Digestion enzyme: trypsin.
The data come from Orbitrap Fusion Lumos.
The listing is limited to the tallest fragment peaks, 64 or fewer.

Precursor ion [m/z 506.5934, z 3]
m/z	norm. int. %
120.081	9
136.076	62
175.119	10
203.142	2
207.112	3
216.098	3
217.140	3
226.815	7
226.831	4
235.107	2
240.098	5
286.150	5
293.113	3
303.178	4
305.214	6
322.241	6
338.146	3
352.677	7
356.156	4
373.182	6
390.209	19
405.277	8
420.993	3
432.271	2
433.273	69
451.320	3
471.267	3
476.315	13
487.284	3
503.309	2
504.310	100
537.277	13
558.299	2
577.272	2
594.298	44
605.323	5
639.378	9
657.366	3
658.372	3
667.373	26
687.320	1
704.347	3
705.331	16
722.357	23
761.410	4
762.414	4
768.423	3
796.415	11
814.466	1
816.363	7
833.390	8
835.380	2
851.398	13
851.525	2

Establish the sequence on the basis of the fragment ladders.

The precursor at m/z 506.5934, charge 3+, has a neutral mass of 1516.758 Da.

The y ladder begins at 19.018 (water plus a proton) and is read from the C-terminus:
y1 175.119: +156.101 = R
y2 303.178: +128.059 = Q
y3 390.209: +87.031 = S
y4 537.277: +147.068 = F
y5 594.298: +57.021 = G
y6 722.357: +128.059 = Q
y7 851.398: +129.041 = E
End of the y ladder to MH+: 666.37 = an unread stretch

Starting from a proton (1.007), the b series reads from the N-terminus:
b1 433.273: +432.266 = Q with the terminal +304.21
b2 504.310: +71.037 = A
b3 667.373: +163.063 = Y
b4 796.415: +129.042 = E

The match is the peptide (+304.21)-QAYEQGFSQR. Its calculated mass is 1516.759 Da.

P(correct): 0.99
Fragment matches: 120.081: imm. F, 136.076: imm. Y, 175.119: y1, 207.112: AY-CO internal, 216.098: SQ internal, 235.107: AY internal, 286.150: y2-NH3, 293.113: YE internal, 303.178: y2, 305.214: intact tag, 352.677: y6-H2O++, 373.182: y3-NH3, 390.209: y3, 405.277: a1, 433.273: b1, 476.315: a2, 487.284: b2-NH3, 504.310: b2, 537.277: y4, 577.272: y5-NH3, 594.298: y5, 639.378: a3, 667.373: b3, 704.347: y6-H2O, 705.331: y6-NH3, 722.357: y6, 768.423: a4, 796.415: b4, 833.390: y7-H2O, 851.398: y7